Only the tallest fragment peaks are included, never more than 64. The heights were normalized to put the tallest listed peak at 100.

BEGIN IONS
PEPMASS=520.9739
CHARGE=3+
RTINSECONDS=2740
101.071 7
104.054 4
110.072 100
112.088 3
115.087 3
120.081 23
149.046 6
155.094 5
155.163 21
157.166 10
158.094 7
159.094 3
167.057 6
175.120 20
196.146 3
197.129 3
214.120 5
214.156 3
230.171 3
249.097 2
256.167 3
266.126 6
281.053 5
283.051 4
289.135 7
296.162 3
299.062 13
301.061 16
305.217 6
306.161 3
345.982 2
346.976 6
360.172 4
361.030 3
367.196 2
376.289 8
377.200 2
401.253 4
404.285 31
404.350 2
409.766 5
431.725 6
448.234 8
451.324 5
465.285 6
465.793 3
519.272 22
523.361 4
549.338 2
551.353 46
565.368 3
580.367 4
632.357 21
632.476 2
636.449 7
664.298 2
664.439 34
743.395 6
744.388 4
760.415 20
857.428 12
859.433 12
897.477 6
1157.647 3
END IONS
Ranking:
1) [TMTpro]-VFLHQIAAAMR (confidence 0.99)
Mods: a TMTpro tag on the N-terminus | Bond coverage: 10 of 10 | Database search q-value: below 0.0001 | Precursor neutral mass: 1559.900 Da | Stretches of unproven order: none
Peak identities: 101.071 imm(Q) | 104.054 imm(M) | 110.072 imm(H) | 112.088 imm(R-NH3) | 120.081 imm(F) | 158.094 y1-NH3 | 175.120 y1 | 214.120 internal-AAA | 256.167 internal-IAA | 266.126 internal-HQ | 289.135 y2-NH3 | 305.217 cleaved tag | 306.161 y2 | 360.172 y3-NH3 | 376.289 a1 | 377.200 y3 | 401.253 b4^2+ | 404.285 b1 | 448.234 y4 | 465.285 b5^2+ | 519.272 y5 | 523.361 a2 | 551.353 b2 | 632.357 y6 | 636.449 a3 | 664.439 b3 | 743.395 y7-NH3 | 760.415 y7 | 897.477 y8

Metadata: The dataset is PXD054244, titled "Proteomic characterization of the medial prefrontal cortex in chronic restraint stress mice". Species of origin: Mus musculus. Experimental condition: material: medial prefrontal cortex. Protease: trypsin. Spectrometer: Orbitrap Fusion Lumos.